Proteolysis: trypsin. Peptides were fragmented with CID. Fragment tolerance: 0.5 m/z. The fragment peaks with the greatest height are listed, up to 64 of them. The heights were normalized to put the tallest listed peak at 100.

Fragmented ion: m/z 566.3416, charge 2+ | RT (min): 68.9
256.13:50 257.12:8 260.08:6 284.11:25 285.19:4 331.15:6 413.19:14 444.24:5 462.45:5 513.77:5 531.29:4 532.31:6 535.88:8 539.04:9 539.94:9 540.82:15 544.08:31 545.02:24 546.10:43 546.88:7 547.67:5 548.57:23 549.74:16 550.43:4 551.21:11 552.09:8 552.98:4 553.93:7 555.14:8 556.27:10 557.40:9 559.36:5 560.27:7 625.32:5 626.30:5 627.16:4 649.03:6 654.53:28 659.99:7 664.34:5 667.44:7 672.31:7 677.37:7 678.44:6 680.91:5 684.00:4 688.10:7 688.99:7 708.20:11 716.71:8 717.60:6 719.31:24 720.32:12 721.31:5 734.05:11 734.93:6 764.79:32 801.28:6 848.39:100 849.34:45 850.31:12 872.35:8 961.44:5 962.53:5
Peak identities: 260.08 (y2) | 331.15 (y3) | 444.24 (y4) | 719.31 (y6) | 848.39 (y7) | 961.44 (y8) | 284.11 (b2) | 413.19 (b3) | 560.27 (b4) | 801.28 (b6) | 872.35 (b7) | 256.13 (a2) | 720.32 (y6 M+1) | 849.34 (y7 M+1)
Likeliest peptide: (cam)-LLEFQLALK (confidence 85%)
Mods: carbamidomethylation on the N-terminus
Mass error: -1.1 ppm
Share of listed intensity explained: 39%
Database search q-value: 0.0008